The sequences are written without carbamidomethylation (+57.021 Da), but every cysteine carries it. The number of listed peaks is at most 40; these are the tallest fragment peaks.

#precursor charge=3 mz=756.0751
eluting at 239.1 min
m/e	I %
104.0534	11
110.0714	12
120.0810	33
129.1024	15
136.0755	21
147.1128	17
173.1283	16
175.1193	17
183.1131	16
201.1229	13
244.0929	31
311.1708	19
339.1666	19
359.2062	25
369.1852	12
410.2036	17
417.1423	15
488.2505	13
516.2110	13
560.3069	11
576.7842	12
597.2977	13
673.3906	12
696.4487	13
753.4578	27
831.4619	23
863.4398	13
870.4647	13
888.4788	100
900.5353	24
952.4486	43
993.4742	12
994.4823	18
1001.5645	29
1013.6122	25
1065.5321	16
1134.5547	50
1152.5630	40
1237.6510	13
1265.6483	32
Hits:
1. (pyro)-QNIAQREEISILGGTLNDLAK, near certain, 99%
Theoretical neutral mass: 2265.1965 Da; Mass error: +3.1 ppm; Explained intensity: 57%; Cleavages seen: 11 of 20; Protein match: Testis-specific gene 10 protein (TSGA10, Q9BZW7); Position in protein: 248-268; Organism: Homo sapiens; Precursor neutral mass: 2265.203 Da
Fragment matches: 147.1128 y1 | 560.3069 y5 | 673.3906 y6 | 831.4619 y8 | 888.4788 y9 | 1001.5645 y10 | 339.1666 b3 | 410.2036 b4 | 952.4486 b8 | 1065.5321 b9 | 1152.5630 b10 | 576.7842 b10^2+ | 1265.6483 b11 | 129.1024 y1-18 | 201.1229 y2-17 | 870.4647 y9-18 | 1134.5547 b10-18 | 311.1708 a3 | 1237.6510 a11

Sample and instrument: The sample material stems from Homo sapiens. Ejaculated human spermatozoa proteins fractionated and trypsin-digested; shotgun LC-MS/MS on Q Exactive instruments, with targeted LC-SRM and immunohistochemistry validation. Experimental condition: material: ejaculated spermatozoa. The proteins were cleaved with trypsin. Fragmentation used: HCD.